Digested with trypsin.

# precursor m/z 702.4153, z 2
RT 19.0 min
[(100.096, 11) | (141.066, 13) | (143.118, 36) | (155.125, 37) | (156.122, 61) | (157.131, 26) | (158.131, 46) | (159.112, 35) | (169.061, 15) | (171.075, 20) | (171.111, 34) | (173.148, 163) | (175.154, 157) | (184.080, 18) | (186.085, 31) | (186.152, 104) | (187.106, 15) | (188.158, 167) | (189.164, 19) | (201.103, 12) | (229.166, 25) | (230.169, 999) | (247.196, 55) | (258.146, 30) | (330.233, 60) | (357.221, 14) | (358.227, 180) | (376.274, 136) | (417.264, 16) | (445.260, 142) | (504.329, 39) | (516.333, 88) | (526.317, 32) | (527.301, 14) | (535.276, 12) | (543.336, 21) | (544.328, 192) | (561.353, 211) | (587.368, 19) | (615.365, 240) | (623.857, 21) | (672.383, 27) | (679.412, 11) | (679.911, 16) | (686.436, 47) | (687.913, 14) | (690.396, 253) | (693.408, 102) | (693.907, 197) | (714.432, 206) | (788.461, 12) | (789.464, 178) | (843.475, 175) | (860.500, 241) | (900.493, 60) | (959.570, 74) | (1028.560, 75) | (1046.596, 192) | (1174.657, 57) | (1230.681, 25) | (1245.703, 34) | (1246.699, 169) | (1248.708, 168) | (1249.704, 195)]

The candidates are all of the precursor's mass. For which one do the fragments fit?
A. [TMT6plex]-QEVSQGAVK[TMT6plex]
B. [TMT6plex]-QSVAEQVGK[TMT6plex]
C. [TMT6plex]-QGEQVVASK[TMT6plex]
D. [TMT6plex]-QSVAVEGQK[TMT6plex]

[TMT6plex]-QSVAVEGQK[TMT6plex], listed as D.

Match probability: 99%
Annotated peaks: int. VA-CO = 143.118, int. SV-CO = 159.112, int. VA = 171.111, int. GQ = 186.085, int. SV = 187.106, cleaved tag = 230.169, int. SVA = 258.146, a1 = 330.233, b1 = 358.227, y1 = 376.274, a2 = 417.264, b2 = 445.260, y2 = 504.329, a3 = 516.333, b3-H2O = 526.317, b3-NH3 = 527.301, b3 = 544.328, y3 = 561.353, a4 = 587.368, b4 = 615.365, y4-H2O = 672.383, a5 = 686.436, y4 = 690.396, prec-H2O^2 = 693.408, prec-NH3^2 = 693.907, b5 = 714.432, y5 = 789.464, b6 = 843.475, y6 = 860.500, b7 = 900.493, y7 = 959.570, b8 = 1028.560, y8 = 1046.596